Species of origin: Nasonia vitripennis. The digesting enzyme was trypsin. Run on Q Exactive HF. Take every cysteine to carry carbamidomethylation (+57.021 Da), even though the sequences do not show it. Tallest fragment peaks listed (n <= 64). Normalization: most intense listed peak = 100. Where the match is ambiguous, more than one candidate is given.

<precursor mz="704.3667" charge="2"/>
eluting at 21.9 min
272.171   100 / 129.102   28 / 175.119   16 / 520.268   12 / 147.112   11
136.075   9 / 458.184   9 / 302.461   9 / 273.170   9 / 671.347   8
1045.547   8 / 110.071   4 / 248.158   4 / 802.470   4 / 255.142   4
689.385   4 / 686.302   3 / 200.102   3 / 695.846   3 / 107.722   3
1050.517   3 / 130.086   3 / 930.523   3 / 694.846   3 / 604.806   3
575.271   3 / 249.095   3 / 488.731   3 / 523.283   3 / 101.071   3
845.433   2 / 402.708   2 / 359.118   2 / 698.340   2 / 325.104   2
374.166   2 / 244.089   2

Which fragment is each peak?
| m/z | ion |
|---|---|
| 147.112 | y1 |
| 248.158 | y2 |
| 689.385 | y6 |
| 802.470 | y7 |
| 930.523 | y8 |
| 1045.547 | y9 |
| 523.283 | y9^2+ |
| 604.806 | y10^2+ |
| 200.102 | b3 |
| 129.102 | y1-18 |
| 130.086 | y1-17 |
| 101.071 | a2 |
| 695.846 | p-17^2+ |
| 136.075 | Imm-Y |

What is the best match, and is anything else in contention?
AGAYDQIKQNATK - almost certain, 99%